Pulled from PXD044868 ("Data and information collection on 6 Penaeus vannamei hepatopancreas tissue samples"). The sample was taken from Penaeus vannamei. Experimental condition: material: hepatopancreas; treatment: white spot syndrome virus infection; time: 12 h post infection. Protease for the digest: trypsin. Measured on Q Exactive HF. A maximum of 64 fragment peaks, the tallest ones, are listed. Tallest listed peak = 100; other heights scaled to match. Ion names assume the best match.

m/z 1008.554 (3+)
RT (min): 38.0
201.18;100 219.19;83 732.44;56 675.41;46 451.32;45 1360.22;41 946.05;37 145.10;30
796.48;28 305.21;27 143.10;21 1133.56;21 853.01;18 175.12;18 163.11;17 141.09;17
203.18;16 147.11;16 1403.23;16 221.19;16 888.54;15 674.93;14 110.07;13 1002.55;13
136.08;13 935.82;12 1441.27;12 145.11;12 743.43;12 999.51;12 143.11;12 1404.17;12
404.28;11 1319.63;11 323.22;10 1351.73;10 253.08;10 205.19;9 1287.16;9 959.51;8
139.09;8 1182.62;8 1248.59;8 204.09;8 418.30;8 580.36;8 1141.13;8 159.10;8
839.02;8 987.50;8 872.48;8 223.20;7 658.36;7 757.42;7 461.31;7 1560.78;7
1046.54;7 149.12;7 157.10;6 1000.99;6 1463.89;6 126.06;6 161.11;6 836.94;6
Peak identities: [(451.32, "y1"), (580.36, "y2"), (743.43, "y3"), (872.48, "y4"), (959.51, "y5"), (1046.54, "y6"), (1133.56, "y7"), (1248.59, "y8"), (1319.63, "y9"), (1560.78, "y11"), (461.31, "b1"), (675.41, "b3"), (674.93, "b6²⁺"), (1463.89, "b7"), (732.44, "b7²⁺"), (796.48, "b8²⁺"), (853.01, "b9²⁺"), (888.54, "b10²⁺"), (946.05, "b11²⁺"), (1141.13, "b15²⁺"), (1287.16, "b17²⁺"), (1002.55, "parent-H2O³⁺"), (136.08, "immonium Y")]
Best hit: (+304.21)-RVDQIK(+304.21)DQIADSSSEYEK(+304.21)
P(correct): 99%
Formula: C109[13C]21H215N34[15N]3O44
Share of listed intensity explained: 38%
Residues whose order the peaks leave open: V2-D3, Q4-K6